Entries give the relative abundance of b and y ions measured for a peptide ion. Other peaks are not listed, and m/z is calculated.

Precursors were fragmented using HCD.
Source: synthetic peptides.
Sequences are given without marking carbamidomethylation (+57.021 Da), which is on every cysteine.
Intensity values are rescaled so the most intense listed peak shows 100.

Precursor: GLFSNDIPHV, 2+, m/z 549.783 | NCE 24
```text
928.452, 57 [y8]
781.384, 93 [y7]
747.367, 5 [b7]
694.352, 38 [y6]
634.283, 3 [b6]
580.309, 13 [y5]
521.272, 3 [y9^2]
519.256, 2 [b5]
465.282, 8 [y4]
464.730, 100 [y8^2]
405.213, 7 [b4]
391.196, 2 [y7^2]
352.198, 61 [y3]
347.680, 1 [y6^2]
318.181, 22 [b3]
255.145, 5 [y2]
171.113, 22 [b2]
118.086, 28 [y1]
```

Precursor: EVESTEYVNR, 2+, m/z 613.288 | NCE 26
```text
1096.527, 2 [y9]
997.458, 100 [y8]
868.416, 92 [y7]
838.346, 1 [b7]
781.384, 54 [y6]
680.336, 56 [y5]
675.283, 1 [b6]
551.294, 58 [y4]
548.767, 3 [y9^2]
499.233, 5 [y8^2]
445.193, 3 [b4]
434.712, 4 [y7^2]
391.196, 3 [y6^2]
388.230, 29 [y3]
358.161, 10 [b3]
289.162, 29 [y2]
229.118, 29 [b2]
175.119, 6 [y1]
```

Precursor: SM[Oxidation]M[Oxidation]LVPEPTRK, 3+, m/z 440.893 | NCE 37
```text
826.478, 2 [y7]
727.410, 39 [y6]
630.357, 10 [y5]
594.263, 11 [b5]
501.314, 100 [y4]
495.194, 28 [b4]
404.262, 11 [y3]
382.110, 52 [b3]
364.208, 6 [y6^2]
303.214, 3 [y2]
251.161, 12 [y4^2]
235.075, 27 [b2]
147.113, 6 [y1]
```

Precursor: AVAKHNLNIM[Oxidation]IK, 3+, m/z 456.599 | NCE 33
```text
998.545, 21 [y8]
861.486, 39 [y7]
848.474, 3 [b8]
747.443, 20 [y6]
734.431, 3 [b7]
648.876, 11 [y11^2]
634.359, 38 [y5]
621.347, 15 [b6]
599.342, 68 [y10^2]
563.824, 19 [y9^2]
554.800, 2 [b10^2]
520.316, 24 [y4]
507.304, 7 [b5]
499.776, 100 [y8^2]
481.283, 3 [b9^2]
424.741, 6 [b8^2]
407.232, 27 [y3]
370.245, 3 [b4]
367.719, 2 [b7^2]
311.177, 20 [b6^2]
260.197, 23 [y2]
254.156, 1 [b5^2]
242.150, 2 [b3]
171.113, 43 [b2]
147.113, 30 [y1]
```

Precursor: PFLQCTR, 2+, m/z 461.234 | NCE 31
```text
824.408, 76 [y6]
677.340, 100 [y5]
564.256, 38 [y4]
486.271, 1 [b4]
436.197, 13 [y3]
412.708, 1 [y6^2]
358.213, 5 [b3]
339.174, 1 [y5^2]
276.167, 2 [y2]
245.128, 33 [b2]
175.119, 5 [y1]
```

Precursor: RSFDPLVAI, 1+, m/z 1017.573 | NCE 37
```text
815.441, 2 [b7]
716.373, 1 [b6]
506.236, 100 [b4]
391.209, 7 [b3]
244.140, 1 [b2]
```

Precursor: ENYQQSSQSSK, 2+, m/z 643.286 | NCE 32
```text
1042.480, 32 [y9]
879.417, 49 [y8]
751.358, 82 [y7]
623.299, 100 [y6]
536.267, 37 [y5]
449.235, 8 [y4]
407.156, 9 [b3]
321.177, 39 [y3]
244.093, 59 [b2]
234.145, 19 [y2]
147.113, 16 [y1]
```

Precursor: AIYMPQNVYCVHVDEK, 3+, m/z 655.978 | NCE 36
```text
1487.695, 5 [y12]
1390.642, 5 [y11]
1262.583, 51 [y10]
1148.541, 26 [y9]
1049.472, 100 [y8]
886.409, 44 [y7]
744.351, 40 [y12^2]
726.378, 26 [y6]
627.310, 81 [y5]
525.240, 5 [y8^2]
490.251, 35 [y4]
391.182, 51 [y3]
348.192, 81 [b3]
276.155, 56 [y2]
185.128, 98 [b2]
147.113, 21 [y1]
```

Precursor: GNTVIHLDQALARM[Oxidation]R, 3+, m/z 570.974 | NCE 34
```text
861.472, 3 [y7]
850.442, 3 [b8]
770.425, 15 [y13^2]
719.901, 25 [y12^2]
670.367, 92 [y11^2]
622.331, 4 [b6]
613.825, 100 [y10^2]
545.295, 47 [y9^2]
488.753, 14 [y8^2]
485.272, 3 [b5]
431.240, 31 [y7^2]
372.188, 15 [b4]
273.119, 68 [b3]
175.119, 12 [y1]
172.072, 40 [b2]
```